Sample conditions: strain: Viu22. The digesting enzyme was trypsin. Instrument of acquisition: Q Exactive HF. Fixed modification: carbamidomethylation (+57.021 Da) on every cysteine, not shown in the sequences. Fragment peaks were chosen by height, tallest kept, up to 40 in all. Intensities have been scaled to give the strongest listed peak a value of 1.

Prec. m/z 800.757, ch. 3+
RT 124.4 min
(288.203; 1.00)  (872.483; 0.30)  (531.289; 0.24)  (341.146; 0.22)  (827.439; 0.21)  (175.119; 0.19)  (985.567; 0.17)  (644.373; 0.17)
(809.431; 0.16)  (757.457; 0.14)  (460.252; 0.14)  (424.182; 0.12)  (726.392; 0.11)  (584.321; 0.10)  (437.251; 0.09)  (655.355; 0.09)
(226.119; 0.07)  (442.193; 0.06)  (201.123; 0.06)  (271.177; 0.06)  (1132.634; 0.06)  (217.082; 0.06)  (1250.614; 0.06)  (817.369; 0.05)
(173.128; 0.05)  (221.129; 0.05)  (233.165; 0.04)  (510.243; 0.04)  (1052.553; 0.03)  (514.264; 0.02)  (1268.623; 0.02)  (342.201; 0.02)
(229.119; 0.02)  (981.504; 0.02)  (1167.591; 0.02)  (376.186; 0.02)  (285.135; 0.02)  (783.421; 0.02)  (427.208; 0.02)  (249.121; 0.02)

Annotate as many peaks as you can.
y1+ +R (175.119), y2+ +I (288.203), y4+ +GD (460.252), y5+ +A (531.289), y6+ +I (644.373), y7+ +L (757.457), y8+ +D (872.483), y9+ +I (985.567), y10+ +F (1132.634), b2+ +TV (201.123), b4+ +VH (437.251), b5+ +F (584.321), b6+ +A (655.355), b7+ +A (726.392), b8+ +T (827.439), b11+ +PGA (1052.553), b12+ +D (1167.591), b13+ +T (1268.623), y2-NH3+ (271.177), y5-NH3+ (514.264), b8-H2O+ (809.431), b13-H2O+ (1250.614), a2+ (173.128), int(DT) (217.082), int(TF-CO) (221.129), int(PGA) (226.119), int(ID) (229.119), int(TF) (249.121), int(HF) (285.135), int(PGAD) (341.146), int(IDL) (342.201), int(FID) (376.186), int(HFAA) (427.208), int(PGADT) (442.193)

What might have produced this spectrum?
TVVHFAATPGADTFIDLIAGDIR
P(correct): 0.99

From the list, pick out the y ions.
y1, y2, y4, y5, y6, y7, y8, y9 and y10.